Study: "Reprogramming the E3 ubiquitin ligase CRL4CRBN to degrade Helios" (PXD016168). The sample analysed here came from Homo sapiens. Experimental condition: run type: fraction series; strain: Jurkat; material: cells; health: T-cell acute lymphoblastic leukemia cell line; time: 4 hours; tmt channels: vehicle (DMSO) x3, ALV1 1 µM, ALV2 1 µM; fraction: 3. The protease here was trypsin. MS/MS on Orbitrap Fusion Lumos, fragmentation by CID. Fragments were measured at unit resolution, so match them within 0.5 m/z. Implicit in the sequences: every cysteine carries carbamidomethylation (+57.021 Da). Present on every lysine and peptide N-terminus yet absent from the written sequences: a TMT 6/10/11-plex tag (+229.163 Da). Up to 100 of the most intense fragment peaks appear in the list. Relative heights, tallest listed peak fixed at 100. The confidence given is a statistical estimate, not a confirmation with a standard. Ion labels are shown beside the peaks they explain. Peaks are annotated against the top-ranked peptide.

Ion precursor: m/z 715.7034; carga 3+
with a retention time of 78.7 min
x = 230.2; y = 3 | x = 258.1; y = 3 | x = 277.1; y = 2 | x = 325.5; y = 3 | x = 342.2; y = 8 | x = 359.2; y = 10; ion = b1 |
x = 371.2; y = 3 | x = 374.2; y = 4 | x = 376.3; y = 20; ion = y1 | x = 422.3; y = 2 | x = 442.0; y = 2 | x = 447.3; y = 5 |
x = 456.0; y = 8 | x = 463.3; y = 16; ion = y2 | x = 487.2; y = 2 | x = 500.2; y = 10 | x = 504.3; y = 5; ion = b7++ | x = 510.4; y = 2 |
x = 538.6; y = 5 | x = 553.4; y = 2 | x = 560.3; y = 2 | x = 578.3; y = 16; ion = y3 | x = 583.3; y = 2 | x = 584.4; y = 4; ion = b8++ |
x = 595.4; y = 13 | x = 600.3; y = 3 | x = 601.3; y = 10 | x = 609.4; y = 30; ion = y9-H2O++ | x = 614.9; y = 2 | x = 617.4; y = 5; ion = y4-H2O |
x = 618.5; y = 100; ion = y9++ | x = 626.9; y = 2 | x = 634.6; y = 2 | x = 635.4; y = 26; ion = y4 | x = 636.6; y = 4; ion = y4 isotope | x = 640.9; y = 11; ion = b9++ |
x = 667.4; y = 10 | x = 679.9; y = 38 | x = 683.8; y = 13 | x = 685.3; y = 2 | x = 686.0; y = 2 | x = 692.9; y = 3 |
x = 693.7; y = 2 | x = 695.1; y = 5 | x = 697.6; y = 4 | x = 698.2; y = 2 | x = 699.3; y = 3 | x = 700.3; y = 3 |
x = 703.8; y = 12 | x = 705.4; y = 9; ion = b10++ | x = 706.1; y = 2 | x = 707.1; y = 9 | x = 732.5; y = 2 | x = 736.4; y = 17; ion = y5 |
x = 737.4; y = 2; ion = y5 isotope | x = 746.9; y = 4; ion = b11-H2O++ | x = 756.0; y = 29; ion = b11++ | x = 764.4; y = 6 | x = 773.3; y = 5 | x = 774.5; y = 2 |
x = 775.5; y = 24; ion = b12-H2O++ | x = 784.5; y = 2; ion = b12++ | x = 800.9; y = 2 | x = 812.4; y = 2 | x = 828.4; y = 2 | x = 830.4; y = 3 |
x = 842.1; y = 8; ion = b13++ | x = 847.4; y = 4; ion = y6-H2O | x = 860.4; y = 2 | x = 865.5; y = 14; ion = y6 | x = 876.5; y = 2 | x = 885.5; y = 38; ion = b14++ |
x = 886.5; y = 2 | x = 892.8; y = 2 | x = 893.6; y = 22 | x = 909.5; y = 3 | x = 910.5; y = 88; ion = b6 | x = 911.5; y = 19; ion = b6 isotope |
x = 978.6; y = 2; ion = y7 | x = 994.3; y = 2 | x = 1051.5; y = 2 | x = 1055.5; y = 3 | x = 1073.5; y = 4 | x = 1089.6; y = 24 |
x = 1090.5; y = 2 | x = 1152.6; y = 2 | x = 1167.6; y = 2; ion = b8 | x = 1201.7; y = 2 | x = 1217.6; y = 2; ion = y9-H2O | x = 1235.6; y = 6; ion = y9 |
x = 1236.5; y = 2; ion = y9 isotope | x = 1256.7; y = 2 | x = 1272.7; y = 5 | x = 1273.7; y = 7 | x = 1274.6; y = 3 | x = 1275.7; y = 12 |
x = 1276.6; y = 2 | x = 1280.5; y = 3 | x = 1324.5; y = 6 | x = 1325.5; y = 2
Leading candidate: EPPPPYPCIETGDSK (99%)
Mods: only the fixed ones
Molecular formula: C90[13C]8H151N19[15N]2O30S
Precursor mass error: +0.8 ppm
Explained intensity: 60%
Bond coverage: 10 of 14
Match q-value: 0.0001
Taxon: Homo sapiens
Observed mass: 2144.088 Da
Order not shown by the fragments: P2-Y6